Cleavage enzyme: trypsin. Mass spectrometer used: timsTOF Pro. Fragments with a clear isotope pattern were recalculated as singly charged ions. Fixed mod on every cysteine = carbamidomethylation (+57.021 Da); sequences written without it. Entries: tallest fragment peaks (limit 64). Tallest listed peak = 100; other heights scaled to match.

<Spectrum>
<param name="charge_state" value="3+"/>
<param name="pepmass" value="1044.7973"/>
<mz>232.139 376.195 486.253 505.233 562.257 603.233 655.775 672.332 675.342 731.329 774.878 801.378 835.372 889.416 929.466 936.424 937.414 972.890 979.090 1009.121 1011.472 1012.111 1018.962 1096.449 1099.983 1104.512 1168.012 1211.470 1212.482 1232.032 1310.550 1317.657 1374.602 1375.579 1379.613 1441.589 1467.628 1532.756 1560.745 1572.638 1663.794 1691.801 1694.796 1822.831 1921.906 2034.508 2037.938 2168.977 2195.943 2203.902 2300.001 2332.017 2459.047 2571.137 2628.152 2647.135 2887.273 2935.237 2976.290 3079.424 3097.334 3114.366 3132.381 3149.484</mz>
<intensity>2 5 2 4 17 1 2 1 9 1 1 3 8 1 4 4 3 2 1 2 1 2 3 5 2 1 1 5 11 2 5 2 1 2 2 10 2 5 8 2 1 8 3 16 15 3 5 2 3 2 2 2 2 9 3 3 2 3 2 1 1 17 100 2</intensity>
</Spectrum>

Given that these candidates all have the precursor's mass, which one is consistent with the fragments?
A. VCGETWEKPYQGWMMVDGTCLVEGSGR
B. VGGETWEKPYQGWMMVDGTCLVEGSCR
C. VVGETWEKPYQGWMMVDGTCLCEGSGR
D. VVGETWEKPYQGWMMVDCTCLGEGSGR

D, VVGETWEKPYQGWMMVDCTCLGEGSGR. Count the b and y ions that match: 4 for A, 1 for B, 25 for C and 30 for D.

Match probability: 99%
Ions assigned: 232.139 = y2 | 376.195 = y4 | 505.233 = y5 | 562.257 = y6 | 675.342 = y7 | 835.372 = y8 | 936.424 = y9 | 1096.449 = y10 | 1211.470 = y11 | 1310.550 = y12 | 655.775 = y12²⁺ | 1441.589 = y13 | 1572.638 = y14 | 2203.902 = y19 | 2332.017 = y20 | 2647.135 = y22 | 1374.602 = y23²⁺ | 1467.628 = y25²⁺ | 486.253 = b5 | 672.332 = b6 | 801.378 = b7 | 929.466 = b8 | 1317.657 = b11 | 1560.745 = b13 | 1691.801 = b14 | 1822.831 = b15 | 1921.906 = b16 | 1018.962 = b17²⁺ | 2571.137 = b21 | 2628.152 = b22 | 1532.756 = a13 | 1663.794 = a14 | 3132.381 = parent